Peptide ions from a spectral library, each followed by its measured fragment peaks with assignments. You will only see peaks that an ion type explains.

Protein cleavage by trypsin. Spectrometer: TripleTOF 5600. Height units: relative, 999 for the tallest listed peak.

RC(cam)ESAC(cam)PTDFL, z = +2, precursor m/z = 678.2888
[120.080, 111] "immonium F"
[279.169, 227] "y2"
[300.112, 62] "b2-17"
[418.184, 60] "a3"
[516.181, 43] "b4-17"
[539.207, 116] "b9^2"
[574.278, 77] "y5-18"
[604.247, 247] "b5"
[736.288, 160] "a6"
[764.277, 968] "b6"
[962.368, 90] "b8"
[1077.405, 999] "b9"
[1224.478, 134] "b10"
Probability: 99%